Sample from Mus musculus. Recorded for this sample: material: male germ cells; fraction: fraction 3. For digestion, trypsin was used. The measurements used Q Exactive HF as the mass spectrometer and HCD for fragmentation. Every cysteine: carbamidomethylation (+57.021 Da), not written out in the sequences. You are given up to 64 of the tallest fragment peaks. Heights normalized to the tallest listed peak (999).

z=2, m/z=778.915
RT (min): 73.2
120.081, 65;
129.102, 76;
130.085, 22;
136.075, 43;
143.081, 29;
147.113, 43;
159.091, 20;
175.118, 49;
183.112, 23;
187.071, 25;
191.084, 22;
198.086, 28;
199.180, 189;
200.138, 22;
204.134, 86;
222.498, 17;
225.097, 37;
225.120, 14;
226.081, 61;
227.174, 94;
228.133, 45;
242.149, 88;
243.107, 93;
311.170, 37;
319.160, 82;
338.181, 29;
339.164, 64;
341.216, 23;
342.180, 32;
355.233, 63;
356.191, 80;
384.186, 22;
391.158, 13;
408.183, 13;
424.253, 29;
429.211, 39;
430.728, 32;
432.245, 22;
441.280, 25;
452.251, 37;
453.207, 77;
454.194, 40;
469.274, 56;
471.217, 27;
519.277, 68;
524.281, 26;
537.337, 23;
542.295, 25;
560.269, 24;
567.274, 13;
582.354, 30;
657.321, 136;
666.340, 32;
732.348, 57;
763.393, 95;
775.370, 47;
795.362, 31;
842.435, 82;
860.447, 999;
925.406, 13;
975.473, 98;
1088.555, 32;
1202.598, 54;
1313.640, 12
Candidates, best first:
1. ILQNLDPPFSIDGK [0.99]
Chemical formula: C71H113N17O22 | Monoisotopic mass: 1555.8246 Da | Share of listed intensity explained: 76% | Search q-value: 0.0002 | Taxon: Mus musculus
Interpreted peaks:
| m/z | ion |
|---|---|
| 120.081 | imm. F |
| 129.102 | y1-H2O |
| 130.085 | y1-NH3 |
| 147.113 | y1 |
| 199.180 | a2 |
| 200.138 | NL-CO internal |
| 204.134 | y2 |
| 227.174 | b2 |
| 228.133 | NL internal |
| 242.149 | LQ internal |
| 243.107 | QN internal |
| 319.160 | y3 |
| 342.180 | PPF internal |
| 355.233 | b3 |
| 356.191 | LQN internal |
| 429.211 | PPFS internal |
| 430.728 | y8 2+ |
| 432.245 | y4 |
| 441.280 | a4 |
| 452.251 | b4-NH3 |
| 469.274 | b4 |
| 471.217 | QNLD internal |
| 519.277 | y5 |
| 542.295 | PPFSI internal |
| 560.269 | PFSID internal |
| 582.354 | b5 |
| 657.321 | y12-NH3 2+ |
| 666.340 | y6 |
| 763.393 | y7 |
| 842.435 | y8-H2O |
| 860.447 | y8 |
| 975.473 | y9 |
| 1088.555 | y10 |
| 1202.598 | y11 |
| 1313.640 | y12-NH3 |